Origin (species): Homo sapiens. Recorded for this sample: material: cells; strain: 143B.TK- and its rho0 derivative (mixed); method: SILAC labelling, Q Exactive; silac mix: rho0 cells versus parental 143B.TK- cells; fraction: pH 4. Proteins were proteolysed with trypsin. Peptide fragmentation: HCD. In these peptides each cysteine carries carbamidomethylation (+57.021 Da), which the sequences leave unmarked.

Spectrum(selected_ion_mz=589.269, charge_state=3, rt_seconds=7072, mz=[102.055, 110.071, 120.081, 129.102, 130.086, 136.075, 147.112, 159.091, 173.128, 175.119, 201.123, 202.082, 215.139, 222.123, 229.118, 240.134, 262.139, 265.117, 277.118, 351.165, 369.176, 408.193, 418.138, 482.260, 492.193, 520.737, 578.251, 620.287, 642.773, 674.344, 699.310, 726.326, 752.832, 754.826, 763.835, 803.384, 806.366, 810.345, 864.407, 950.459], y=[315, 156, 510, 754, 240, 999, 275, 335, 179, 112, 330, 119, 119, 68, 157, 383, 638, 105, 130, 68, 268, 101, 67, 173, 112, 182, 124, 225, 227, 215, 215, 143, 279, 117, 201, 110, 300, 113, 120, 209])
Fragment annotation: 147.11 [y1 +K] | 262.14 [y2 +D] | 492.19 [y4 +DD] | 620.29 [y5 +K] | 806.37 [y6 +W] | 520.74 [y8++ +AY] | 578.25 [y9++ +D] | 642.77 [y10++ +E] | 699.31 [y11++ +L] | 763.84 [y12++ +E] | 240.13 [b2 +(-17.03)-QK] | 369.18 [b3 +E] | 482.26 [b4 +L] | 726.33 [b6 +ED] | 752.83 [b12++] | 810.35 [b13++ +D] | 129.10 [y1-H2O] | 130.09 [y1-NH3] | 754.83 [y12-H2O++] | 222.12 [b2-H2O] | 351.17 [b3-H2O] | 102.06 [imm E] | 136.08 [imm Y] | 159.09 [imm W]
Match: (-17.03)-QKELEDAYWKDDDK
Confidence: almost certain, 99%
Mods: cyclisation to pyroglutamate on the N-terminus
Elemental formula: C78H112N18O29
Calculated monoisotopic mass: 1764.7843 Da
Order not fixed by the main ion series: Q1-K2, A7-Y8